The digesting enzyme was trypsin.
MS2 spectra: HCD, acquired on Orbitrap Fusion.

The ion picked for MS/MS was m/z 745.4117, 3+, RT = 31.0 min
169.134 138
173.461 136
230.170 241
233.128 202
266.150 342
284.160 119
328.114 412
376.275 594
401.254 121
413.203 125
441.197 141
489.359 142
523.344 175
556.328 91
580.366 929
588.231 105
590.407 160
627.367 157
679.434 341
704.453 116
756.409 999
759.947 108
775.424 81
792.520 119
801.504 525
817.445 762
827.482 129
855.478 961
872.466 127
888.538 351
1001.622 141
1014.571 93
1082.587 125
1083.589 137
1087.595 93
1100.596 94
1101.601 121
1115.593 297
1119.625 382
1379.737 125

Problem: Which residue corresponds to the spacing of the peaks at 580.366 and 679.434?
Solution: It works out to 99.068, which fits valine (V) (residue mass 99.068).

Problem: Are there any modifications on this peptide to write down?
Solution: Modified: yes (a TMT 6/10/11-plex tag on the N-terminus and a TMT 6/10/11-plex tag on K17).

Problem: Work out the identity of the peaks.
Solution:
| m/z | ion |
|---|---|
| 230.17 | whole tag |
| 328.11 | int. PDD |
| 376.28 | y1 |
| 441.20 | int. PDDL |
| 523.34 | y2 |
| 556.33 | b4 |
| 580.37 | y3 |
| 588.23 | int. PYPDD |
| 627.37 | b5 |
| 679.43 | y4 |
| 756.41 | b6 |
| 792.52 | y5 |
| 827.48 | a7 |
| 855.48 | b7 |
| 1087.60 | a9 |
| 1115.59 | b9 |
| 1119.63 | y8 |
| 1379.74 | y10 |

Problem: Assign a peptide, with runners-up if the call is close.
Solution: [+229.1629]-GPATAEVPYPDDLVGFK[+229.1629] (0.99)

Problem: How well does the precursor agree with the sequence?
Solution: The error is +4.3 ppm, given a calculated m/z of 745.4085.

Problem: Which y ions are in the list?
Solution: y1, y2, y3, y4, y5, y8 and y10.